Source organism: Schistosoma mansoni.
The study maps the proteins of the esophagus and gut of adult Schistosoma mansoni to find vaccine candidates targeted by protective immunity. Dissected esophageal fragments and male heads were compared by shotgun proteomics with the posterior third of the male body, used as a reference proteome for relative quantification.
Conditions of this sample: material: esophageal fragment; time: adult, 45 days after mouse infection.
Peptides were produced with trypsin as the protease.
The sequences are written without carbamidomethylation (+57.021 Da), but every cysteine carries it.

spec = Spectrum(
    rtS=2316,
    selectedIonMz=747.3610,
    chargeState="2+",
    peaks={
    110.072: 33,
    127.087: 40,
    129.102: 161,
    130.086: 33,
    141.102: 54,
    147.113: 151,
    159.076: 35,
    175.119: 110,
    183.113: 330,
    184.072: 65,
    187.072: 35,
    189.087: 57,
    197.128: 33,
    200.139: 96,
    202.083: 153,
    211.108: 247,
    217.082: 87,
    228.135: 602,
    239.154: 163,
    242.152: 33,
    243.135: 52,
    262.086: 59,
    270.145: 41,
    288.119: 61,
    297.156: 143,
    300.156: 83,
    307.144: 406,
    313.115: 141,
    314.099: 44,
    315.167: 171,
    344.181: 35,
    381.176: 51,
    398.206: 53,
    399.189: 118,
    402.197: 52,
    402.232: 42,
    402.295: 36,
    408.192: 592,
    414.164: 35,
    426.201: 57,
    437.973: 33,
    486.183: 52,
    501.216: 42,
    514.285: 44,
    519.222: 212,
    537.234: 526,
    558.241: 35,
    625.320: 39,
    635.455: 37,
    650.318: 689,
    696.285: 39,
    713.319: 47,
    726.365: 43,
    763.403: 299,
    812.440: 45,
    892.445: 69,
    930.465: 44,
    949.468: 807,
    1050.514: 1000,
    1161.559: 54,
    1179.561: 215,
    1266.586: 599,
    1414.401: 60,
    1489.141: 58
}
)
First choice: LNSETGEILETCK
ID confidence: 0.99
Mods: only the fixed ones | Calculated mass: 1492.7079 Da | Precursor mass error: -0.3 ppm | Share of listed intensity explained: 79% | Backbone bonds with an ion: 11 of 12 | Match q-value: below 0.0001 | Precursor neutral mass: 1492.707 Da | Order taken from the database: L1-N2
Fragment matches:
129.102 y1-H2O+
130.086 y1-NH3+
147.113 y1+
159.076 int. TG
184.072 int. NS-H2O
187.072 int. GE
189.087 int. SE-CO
200.139 a2+
202.083 int. NS
211.108 b2-NH3+
217.082 int. SE
228.135 b2+
243.135 int. EI
262.086 int. TC
288.119 int. ETG
297.156 b3-H2O+
300.156 int. GEI
307.144 y2+
315.167 b3+
344.181 int. LET
408.192 y3+
426.201 b4-H2O+
519.222 y4-H2O+
537.234 y4+
650.318 y5+
763.403 y6+
892.445 y7+
949.468 y8+
1050.514 y9+
1179.561 y10+
1266.586 y11+